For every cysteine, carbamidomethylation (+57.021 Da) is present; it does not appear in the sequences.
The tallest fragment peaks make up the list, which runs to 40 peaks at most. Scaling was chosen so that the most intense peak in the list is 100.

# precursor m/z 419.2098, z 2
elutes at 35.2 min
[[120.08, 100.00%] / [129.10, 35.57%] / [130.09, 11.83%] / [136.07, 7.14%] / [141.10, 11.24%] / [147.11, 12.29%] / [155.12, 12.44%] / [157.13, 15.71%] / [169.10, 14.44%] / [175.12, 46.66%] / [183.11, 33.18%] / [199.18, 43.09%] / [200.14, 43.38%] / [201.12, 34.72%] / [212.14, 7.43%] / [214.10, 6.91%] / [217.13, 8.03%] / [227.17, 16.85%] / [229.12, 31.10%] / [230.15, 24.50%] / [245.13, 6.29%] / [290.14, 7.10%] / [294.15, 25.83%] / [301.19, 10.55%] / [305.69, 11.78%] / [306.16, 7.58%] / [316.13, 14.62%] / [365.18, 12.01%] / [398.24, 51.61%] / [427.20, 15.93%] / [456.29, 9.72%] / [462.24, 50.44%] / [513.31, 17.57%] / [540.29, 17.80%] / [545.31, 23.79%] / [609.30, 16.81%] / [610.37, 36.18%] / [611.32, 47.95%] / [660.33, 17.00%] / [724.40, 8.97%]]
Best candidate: LDFPAM[Oxidation]K
Probability: 0.99
Other possibilities: n/a
Modified residues: oxidation on M6 | Chemical formula: C38H60N8O11S | Calculated monoisotopic mass: 836.4102 Da | Error: -6.2 ppm | Matched intensity: 51% | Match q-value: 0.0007 | Protein match: Lactoylglutathione lyase (Glo1, Q9CPU0) | Residues: 61-67 | Organism: Mus musculus | Measured neutral mass: 836.405 Da | Order not shown by the fragments: L1-D2
Assigned peaks:
- imm. F, 120.08
- y1-H2O+, 129.10
- y1-NH3+, 130.09
- y1+, 147.11
- a2+, 201.12
- b2+, 229.12
- y2-CH4SO+, 230.15
- y2+, 294.15
- y3-CH4SO+, 301.19
- PAM[Oxidation] internal, 316.13
- y3+, 365.18
- y4-CH4SO+, 398.24
- y4+, 462.24
- y5-CH4SO+, 545.31
- y5+, 609.30
- y6-CH4SO+, 660.33

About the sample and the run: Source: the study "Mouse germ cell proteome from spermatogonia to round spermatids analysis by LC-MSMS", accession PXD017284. The material is from Mus musculus. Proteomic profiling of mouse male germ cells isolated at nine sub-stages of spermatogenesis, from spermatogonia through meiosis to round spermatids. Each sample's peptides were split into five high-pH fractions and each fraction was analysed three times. The sample: material: male germ cells; fraction: fraction 3. Enzyme used for proteolysis: trypsin. Spectra were recorded on Q Exactive HF using HCD fragmentation.